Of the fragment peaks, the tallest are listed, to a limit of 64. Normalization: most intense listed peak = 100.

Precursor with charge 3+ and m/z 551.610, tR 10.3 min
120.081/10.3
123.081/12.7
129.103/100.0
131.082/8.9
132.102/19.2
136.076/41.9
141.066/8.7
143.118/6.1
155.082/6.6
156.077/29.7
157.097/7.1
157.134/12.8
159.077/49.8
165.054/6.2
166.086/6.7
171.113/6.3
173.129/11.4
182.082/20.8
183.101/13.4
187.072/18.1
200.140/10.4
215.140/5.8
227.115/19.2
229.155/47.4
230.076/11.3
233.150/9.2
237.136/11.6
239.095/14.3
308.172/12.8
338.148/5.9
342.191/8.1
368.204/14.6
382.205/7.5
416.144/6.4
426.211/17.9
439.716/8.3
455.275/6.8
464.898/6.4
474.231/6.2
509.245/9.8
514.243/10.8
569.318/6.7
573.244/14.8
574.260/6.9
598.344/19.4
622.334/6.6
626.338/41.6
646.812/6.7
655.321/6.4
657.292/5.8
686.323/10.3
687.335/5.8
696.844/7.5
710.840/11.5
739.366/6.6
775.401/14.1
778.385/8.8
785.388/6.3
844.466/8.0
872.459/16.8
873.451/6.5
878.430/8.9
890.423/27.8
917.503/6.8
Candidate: RGAGLGGGHDEREQTL
Confidence: high, 99%
Monoisotopic mass: 1651.8026 Da
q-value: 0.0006
Order not fixed by the main ion series: R1-G4, E11-E13
Peak assignments:
132.102: y1
233.150: y2
775.401: y6
890.423: y7
514.243: y8²⁺
342.191: b4
455.275: b5
569.318: b7
626.338: b8
382.205: b9²⁺
878.430: b10
439.716: b10²⁺
646.812: b13²⁺
710.840: b14²⁺
215.140: y2-H2O
598.344: a8

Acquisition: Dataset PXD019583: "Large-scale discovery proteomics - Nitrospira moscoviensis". The material is from Nitrospira moscoviensis. The sample: strain: M-1; genome: NZ_CP011801.1; material: cells; medium: NOB mineral salts medium with nitrite; setting: membrane bioreactor, steady state; extract: membrane protein fraction (DDM solubilised). The proteins had been digested by chymotrypsin. Acquisition was done on Q Exactive.